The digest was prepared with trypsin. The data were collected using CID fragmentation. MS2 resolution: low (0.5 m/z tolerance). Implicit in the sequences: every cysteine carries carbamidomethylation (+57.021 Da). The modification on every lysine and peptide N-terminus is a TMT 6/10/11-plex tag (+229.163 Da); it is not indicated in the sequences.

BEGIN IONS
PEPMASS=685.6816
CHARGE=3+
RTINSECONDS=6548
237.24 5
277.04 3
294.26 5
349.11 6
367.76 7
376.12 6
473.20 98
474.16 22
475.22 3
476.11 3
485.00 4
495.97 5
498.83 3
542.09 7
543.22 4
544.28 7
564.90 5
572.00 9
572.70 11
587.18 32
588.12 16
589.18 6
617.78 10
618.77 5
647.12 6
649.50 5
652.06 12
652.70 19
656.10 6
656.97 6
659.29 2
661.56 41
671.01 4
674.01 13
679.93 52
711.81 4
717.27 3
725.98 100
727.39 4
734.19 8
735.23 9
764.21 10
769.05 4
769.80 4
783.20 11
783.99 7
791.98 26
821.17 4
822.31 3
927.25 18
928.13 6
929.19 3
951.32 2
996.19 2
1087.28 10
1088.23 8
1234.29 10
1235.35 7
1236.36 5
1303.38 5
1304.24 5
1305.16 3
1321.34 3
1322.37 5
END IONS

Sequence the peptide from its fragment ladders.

The precursor m/z of 685.6816 at charge 3+ translates to a neutral mass of 2054.023 Da.

From a start of water plus a proton (19.018), the y ions read from the C-terminal end:
y1 376.12: +357.10 = K(+229.16)
y2 473.20: +97.08 = P
y3 587.18: +113.98 = N
y4 734.19: +147.01 = F
The gap from the last y ion to the whole peptide (MH+) is 1320.84, which corresponds to an open gap

b ions in order from the N-terminus, measured from a proton (1.007):
b 764.21: +763.20 = an open gap
b 927.25: +163.04 = Y
b 1087.28: +160.03 = C(+57.02)
b 1234.29: +147.01 = F
b 1321.34: +87.05 = S

Result: <gap 763.20>YCFSFNPK, incomplete where a mass is shown.

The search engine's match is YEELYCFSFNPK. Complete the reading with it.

[TMT6plex]-YEEL weighs 763.396, for the gap of 763.20.
Total: 2054.022 Da calculated, 2054.023 Da from the precursor.

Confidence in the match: very strong
Peak annotations:
376.12  y1
473.20  y2
474.16  y2 iso1
587.18  y3
588.12  y3 iso1
617.78  b7^2+
652.06  b8-H2O^2+
661.56  b8^2+
679.93  p-H2O^3+
717.27  y4-NH3
725.98  b9-H2O^2+
734.19  y4
735.23  b9^2+
764.21  b4
783.20  b10-H2O^2+ or b10-NH3^2+
791.98  b10^2+
927.25  b5
928.13  b5 iso1
951.32  y6-NH3
1087.28  b6
1088.23  b6 iso1
1234.29  b7
1235.35  b7 iso1
1303.38  b8-H2O
1304.24  b8-H2O iso1
1321.34  b8